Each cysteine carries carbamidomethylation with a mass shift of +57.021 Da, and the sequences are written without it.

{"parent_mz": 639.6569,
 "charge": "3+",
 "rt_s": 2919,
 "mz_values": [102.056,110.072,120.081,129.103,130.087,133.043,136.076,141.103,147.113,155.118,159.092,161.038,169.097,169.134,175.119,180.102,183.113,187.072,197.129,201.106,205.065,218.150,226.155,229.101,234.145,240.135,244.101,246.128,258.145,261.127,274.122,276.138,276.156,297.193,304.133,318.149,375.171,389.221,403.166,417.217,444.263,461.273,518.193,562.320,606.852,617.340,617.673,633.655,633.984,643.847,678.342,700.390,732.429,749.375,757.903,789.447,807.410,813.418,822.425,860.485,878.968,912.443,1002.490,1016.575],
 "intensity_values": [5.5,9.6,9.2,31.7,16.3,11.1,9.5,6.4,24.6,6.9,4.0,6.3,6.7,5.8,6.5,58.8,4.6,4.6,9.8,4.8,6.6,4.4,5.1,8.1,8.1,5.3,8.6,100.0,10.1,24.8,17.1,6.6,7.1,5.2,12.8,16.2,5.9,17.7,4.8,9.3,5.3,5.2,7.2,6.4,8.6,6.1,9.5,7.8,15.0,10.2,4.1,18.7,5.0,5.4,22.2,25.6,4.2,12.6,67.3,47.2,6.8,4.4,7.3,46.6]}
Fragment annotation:
mz,ion
147.113,y1 +K
276.156,y2 +E
1002.490,y9
643.847,y11(2+) +KR
700.390,y12(2+) +I
757.903,y13(2+) +D
822.425,y14(2+) +E
878.968,y15(2+) +I
274.122,b2 +CI
403.166,b3 +E
518.193,b4 +D
129.103,y1-18
130.087,y1-17
258.145,y2-18
813.418,y14-18(2+)
133.043,a1
246.128,a2
375.171,a3
633.655,prec-18(3+)
633.984,prec-17(3+)
187.072,internal GE
102.056,immonium E
159.092,immonium W
Putative IDs:
1. CIEDIKRPGEWSGLEK - near certain
Chemical formula: C83H133N23O27S; Precursor error: +1.4 ppm; Share of listed intensity explained: 47%; Bonds covered: 8 of 15; Source protein: Ubiquitin carboxyl-terminal hydrolase 24 (USP24, Q9UPU5); Residues: 598-613; Neutral mass: 1915.949 Da

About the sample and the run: Derived from Homo sapiens. Recorded for this sample: material: bladder tissue; method: LC-MS/MS, Q Exactive HF. Peptides were generated by digestion with trypsin. Fragmentation method: HCD.